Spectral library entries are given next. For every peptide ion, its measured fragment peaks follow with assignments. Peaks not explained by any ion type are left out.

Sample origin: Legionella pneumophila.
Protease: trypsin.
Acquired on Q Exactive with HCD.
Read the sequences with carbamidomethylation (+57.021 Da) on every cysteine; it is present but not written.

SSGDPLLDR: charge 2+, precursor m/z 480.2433
mz:145.061 ab:4 ion:internal SG
mz:147.077 ab:33 ion:a2+
mz:157.061 ab:7 ion:b2-H2O+
mz:175.072 ab:33 ion:b2+
mz:175.119 ab:20 ion:y1+
mz:183.149 ab:5 ion:internal PL-CO
mz:211.144 ab:4 ion:internal PL
mz:214.082 ab:12 ion:b3-H2O+
mz:232.093 ab:4 ion:b3+
mz:260.088 ab:8 ion:internal SGD
mz:290.146 ab:5 ion:y2+
mz:307.187 ab:12 ion:y5++
mz:329.110 ab:5 ion:b4-H2O+
mz:347.120 ab:10 ion:b4+
mz:403.230 ab:11 ion:y3+
mz:516.314 ab:8 ion:y4+
mz:596.341 ab:2 ion:y5-NH3+
mz:613.367 ab:100 ion:y5+
mz:728.395 ab:5 ion:y6+
mz:785.416 ab:21 ion:y7+
mz:872.447 ab:3 ion:y8+
Certainty: 99%

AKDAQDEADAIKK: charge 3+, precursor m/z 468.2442
mz:101.071 ab:8 ion:imm Q
mz:102.055 ab:17 ion:imm E
mz:129.102 ab:100 ion:y1-H2O+
mz:130.086 ab:6 ion:y1-NH3+
mz:147.113 ab:13 ion:y1+
mz:159.077 ab:13 ion:internal DA-CO
mz:183.113 ab:2 ion:b2-NH3+
mz:187.071 ab:9 ion:internal DA
mz:200.139 ab:12 ion:b2+
mz:217.082 ab:3 ion:internal DE-CO
mz:242.186 ab:3 ion:internal IK
mz:244.093 ab:2 ion:internal QD
mz:245.077 ab:5 ion:internal DE
mz:257.197 ab:3 ion:y2-H2O+
mz:258.109 ab:4 ion:internal ADA
mz:275.208 ab:16 ion:y2+
mz:300.155 ab:3 ion:internal DAI
mz:315.130 ab:3 ion:internal DAQ
mz:315.147 ab:2 ion:b6++
mz:315.166 ab:6 ion:b3+
mz:316.114 ab:3 ion:internal DEA
mz:323.200 ab:4 ion:y6++
mz:378.716 ab:4 ion:y7-H2O++
mz:386.203 ab:3 ion:b4+
mz:387.150 ab:1 ion:internal EADA
mz:388.292 ab:7 ion:y3+
mz:430.157 ab:4 ion:internal DAQD
mz:459.329 ab:11 ion:y4+
mz:497.236 ab:3 ion:b5-NH3+
mz:500.751 ab:3 ion:y9-NH3++
mz:514.262 ab:4 ion:b5+
mz:574.356 ab:21 ion:y5+
mz:602.297 ab:5 ion:y11++
mz:612.262 ab:1 ion:b6-NH3+
mz:629.290 ab:16 ion:b6+
mz:645.394 ab:21 ion:y6+
mz:756.426 ab:2 ion:y7-H2O+
mz:758.333 ab:6 ion:b7+
mz:774.438 ab:8 ion:y7+
mz:871.451 ab:3 ion:y8-H2O+
mz:889.464 ab:11 ion:y8+
mz:1000.498 ab:1 ion:y9-NH3+
Certainty: 99%

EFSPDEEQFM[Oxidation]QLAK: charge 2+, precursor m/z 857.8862
mz:120.081 ab:22 ion:imm F
mz:129.102 ab:33 ion:y1-H2O+
mz:130.086 ab:23 ion:y1-NH3+
mz:147.113 ab:49 ion:y1+
mz:157.097 ab:13 ion:internal SP-CO
mz:185.092 ab:21 ion:internal SP
mz:200.139 ab:11 ion:y2-H2O+
mz:201.123 ab:13 ion:y2-NH3+
mz:213.087 ab:73 ion:internal PD
mz:218.150 ab:68 ion:y2+
mz:235.108 ab:10 ion:internal FS
mz:245.077 ab:16 ion:internal DE
mz:249.123 ab:100 ion:a2+
mz:259.108 ab:31 ion:b2-H2O+
mz:277.118 ab:48 ion:b2+
mz:282.108 ab:19 ion:internal SPD-H2O
mz:300.119 ab:24 ion:internal SPD
mz:331.234 ab:30 ion:y3+
mz:342.130 ab:50 ion:internal PDE
mz:346.140 ab:41 ion:b3-H2O+
mz:364.150 ab:11 ion:b3+
mz:423.170 ab:8 ion:internal QFM[Oxidation]
mz:429.162 ab:16 ion:internal SPDE
mz:459.293 ab:20 ion:y4+
mz:471.172 ab:33 ion:internal PDEE
mz:542.330 ab:12 ion:y5-CH4SO+
mz:599.231 ab:21 ion:internal PDEEQ
mz:606.328 ab:41 ion:y5+
mz:644.314 ab:32 ion:y11-CH4SO++
mz:667.310 ab:16 ion:y11-H2O++
mz:676.314 ab:82 ion:y11++
mz:687.262 ab:10 ion:b6-H2O+
mz:687.831 ab:13 ion:y12-CH4SO++
mz:689.399 ab:15 ion:y6-CH4SO+
mz:710.825 ab:12 ion:y12-H2O++
mz:719.830 ab:30 ion:y12++
mz:753.397 ab:62 ion:y6+
mz:817.458 ab:16 ion:y7-CH4SO+
mz:864.430 ab:17 ion:y7-NH3+
mz:881.456 ab:43 ion:y7+
mz:946.500 ab:23 ion:y8-CH4SO+
mz:1010.499 ab:53 ion:y8+
mz:1075.542 ab:17 ion:y9-CH4SO+
mz:1121.530 ab:8 ion:y9-H2O+
mz:1139.541 ab:31 ion:y9+
mz:1190.569 ab:13 ion:y10-CH4SO+
mz:1254.567 ab:30 ion:y10+
mz:1287.621 ab:28 ion:y11-CH4SO+
mz:1351.620 ab:50 ion:y11+
mz:1374.655 ab:12 ion:y12-CH4SO+
mz:1438.652 ab:16 ion:y12+
Certainty: 99%